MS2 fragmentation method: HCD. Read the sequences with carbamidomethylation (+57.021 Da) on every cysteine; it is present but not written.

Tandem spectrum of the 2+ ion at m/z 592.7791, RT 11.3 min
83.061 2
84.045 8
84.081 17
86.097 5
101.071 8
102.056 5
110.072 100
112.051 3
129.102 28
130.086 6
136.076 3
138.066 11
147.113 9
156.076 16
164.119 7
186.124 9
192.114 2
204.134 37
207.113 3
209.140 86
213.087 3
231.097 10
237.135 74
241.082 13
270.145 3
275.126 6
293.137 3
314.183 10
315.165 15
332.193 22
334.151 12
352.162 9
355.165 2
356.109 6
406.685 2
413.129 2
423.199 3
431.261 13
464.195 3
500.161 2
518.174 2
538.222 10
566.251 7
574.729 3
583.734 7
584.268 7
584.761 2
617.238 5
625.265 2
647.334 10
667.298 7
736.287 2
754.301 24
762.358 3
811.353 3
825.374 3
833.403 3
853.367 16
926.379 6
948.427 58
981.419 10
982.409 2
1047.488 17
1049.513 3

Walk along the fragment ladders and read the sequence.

The precursor ion at m/z 592.7791 carries charge 2+, so its neutral mass is 1183.544 Da.

Take water plus a proton (19.018) as the start and read the y series from the C-terminus:
y1 147.113: +128.095 = K
y2 204.134: +57.021 = G
y3 332.193: +128.059 = Q
y4 431.261: +99.068 = V
y6 647.334: +216.073 = possibly D + T, or E + S
y7 762.358: +115.024 = D
y8 833.403: +71.045 = A
y9 948.427: +115.024 = D
y10 1047.488: +99.061 = V
Delta mass, final y ion to intact peptide (MH+): 137.06 = H

b series, reading in from the N-terminus, initial value a proton (1.007):
b2 237.135: +236.128 = possibly H + V
b3 352.162: +115.027 = D
b4 423.199: +71.037 = A
b5 538.222: +115.023 = D
b7 754.301: +216.079 = possibly D + T, or E + S
b8 853.367: +99.066 = V
b9 981.419: +128.052 = Q
MH+ less water exceeds the last b ion by 185.12, corresponding to possibly G + K

Sequence with mass gaps: HVDAD[216.079]VQGK.

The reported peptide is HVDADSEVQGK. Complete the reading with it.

SE accounts for the 216.079 gap (calc. 216.075).
Peptide mass: 1183.547 Da (calculated).

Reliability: 99%
Fragment matches: 110.07 -> imm(H), 209.14 -> a2, 237.14 -> b2, 948.43 -> y9, 204.13 -> y2, 129.10 -> y1-H2O, 754.30 -> b7, 332.19 -> y3, 84.08 -> imm(K-NH3), 1047.49 -> y10, 853.37 -> b8, 315.17 -> y3-NH3, 431.26 -> y4, 334.15 -> b3-H2O, 314.18 -> y3-H2O, 981.42 -> b9, 647.33 -> y6, 538.22 -> b5, 147.11 -> y1, 352.16 -> b3, 186.12 -> y2-H2O, 101.07 -> imm(Q), 84.05 -> imm(E-H2O), 584.27 -> precursor-NH3++, 130.09 -> y1-NH3, 102.06 -> imm(E), 833.40 -> y8, 762.36 -> y7, 423.20 -> b4, 825.37 -> a8, 736.29 -> b7-H2O